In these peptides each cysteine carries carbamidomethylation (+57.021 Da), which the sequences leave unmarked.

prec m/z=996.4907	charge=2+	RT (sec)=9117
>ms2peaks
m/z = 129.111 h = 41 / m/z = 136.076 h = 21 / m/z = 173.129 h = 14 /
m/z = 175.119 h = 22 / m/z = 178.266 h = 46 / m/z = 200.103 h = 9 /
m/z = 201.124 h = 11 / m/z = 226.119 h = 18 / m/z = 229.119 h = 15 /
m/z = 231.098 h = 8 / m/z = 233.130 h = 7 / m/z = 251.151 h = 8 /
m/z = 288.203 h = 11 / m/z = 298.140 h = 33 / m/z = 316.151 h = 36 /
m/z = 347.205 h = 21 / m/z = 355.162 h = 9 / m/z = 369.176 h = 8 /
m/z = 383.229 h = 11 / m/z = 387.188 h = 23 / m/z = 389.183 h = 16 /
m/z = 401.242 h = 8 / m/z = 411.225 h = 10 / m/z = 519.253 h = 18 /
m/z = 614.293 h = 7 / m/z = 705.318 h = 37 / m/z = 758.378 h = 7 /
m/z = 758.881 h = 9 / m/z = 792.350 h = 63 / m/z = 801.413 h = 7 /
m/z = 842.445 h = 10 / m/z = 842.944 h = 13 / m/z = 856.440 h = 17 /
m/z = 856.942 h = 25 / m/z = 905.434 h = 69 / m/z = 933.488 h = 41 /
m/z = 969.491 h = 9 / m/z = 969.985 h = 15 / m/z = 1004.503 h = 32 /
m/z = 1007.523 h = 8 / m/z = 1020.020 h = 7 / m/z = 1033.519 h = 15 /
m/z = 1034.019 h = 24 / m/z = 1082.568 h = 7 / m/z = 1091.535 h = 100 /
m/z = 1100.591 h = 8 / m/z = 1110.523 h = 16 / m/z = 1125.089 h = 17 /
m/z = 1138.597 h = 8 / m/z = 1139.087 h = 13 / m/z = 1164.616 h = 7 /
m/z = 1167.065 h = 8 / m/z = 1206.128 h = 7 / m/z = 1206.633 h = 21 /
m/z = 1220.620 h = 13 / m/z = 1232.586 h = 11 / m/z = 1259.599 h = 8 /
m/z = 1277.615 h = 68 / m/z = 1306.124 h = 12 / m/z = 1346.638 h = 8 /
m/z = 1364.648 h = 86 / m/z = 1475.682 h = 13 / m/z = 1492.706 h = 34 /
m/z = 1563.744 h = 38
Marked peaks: y1 at 175.119 | y3 at 347.205 | y5 at 519.253 | y7 at 705.318 | y8 at 792.350 | y9 at 905.434 | y10 at 1004.503 | y11 at 1091.535 | y12 at 1277.615 | y13 at 1364.648 | y14 at 1492.706 | y15 at 1563.744 | b2 at 229.119 | b3 at 316.151 | y12-H2O at 1259.599 | y13-H2O at 1346.638 | y14-NH3 at 1475.682 | b3-H2O at 298.140 | b4-H2O at 411.225 | a2 at 201.124 | int. AQ at 200.103 | int. DSIA at 387.188
Interpretation: IDSIAQSWSVLSGEGDATR
Posterior probability: 99%
Lower-ranked matches: nothing close
Mods: none
Elemental formula: C84H134N24O32
Monoisotopic mass: 1990.9596 Da
Error: +3.6 ppm
Matched intensity: 56%
Bonds covered: 14 of 18
From protein: Beta-1,2-glucan production associated transmembrane protein (ndvB, Q2K345)
Neutral mass: 1990.967 Da

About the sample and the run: Derived from Rhizobium etli CFN 42. Experimental condition: strain: CFN42; material: free-living cells; setting: free-living culture; time: 6 h growth; medium: minimal medium with ammonium chloride and succinate. Digest: trypsin. MS instrument: LTQ | fragmentation: HCD.